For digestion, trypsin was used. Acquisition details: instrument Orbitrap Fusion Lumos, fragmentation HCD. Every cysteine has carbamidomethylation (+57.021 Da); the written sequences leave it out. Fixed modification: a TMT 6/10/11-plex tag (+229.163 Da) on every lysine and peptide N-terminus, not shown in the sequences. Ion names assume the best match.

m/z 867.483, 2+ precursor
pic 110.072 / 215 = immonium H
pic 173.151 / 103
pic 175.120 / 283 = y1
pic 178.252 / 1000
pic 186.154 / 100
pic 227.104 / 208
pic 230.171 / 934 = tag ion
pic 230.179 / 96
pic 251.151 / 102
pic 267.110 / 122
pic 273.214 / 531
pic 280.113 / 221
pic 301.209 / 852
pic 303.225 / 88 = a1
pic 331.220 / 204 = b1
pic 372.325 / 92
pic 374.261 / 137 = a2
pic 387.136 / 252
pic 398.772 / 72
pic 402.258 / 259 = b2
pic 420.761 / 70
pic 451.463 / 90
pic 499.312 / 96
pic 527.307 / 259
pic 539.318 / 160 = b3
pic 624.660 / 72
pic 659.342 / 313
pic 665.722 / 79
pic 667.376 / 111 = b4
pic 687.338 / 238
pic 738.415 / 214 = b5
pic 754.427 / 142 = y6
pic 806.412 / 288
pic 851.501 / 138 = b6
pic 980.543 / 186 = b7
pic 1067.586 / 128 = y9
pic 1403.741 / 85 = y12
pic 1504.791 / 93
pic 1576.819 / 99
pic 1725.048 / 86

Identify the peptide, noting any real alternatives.
1) TAHQALEHLTLDR 99%

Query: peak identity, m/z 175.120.
For m/z 175.120, the assignment is y1: the last residue (R), charge 1+.

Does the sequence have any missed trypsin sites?
No missed cleavages.

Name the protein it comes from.
Argininosuccinate synthase (argG, B8FWX2), residues 281 to 293.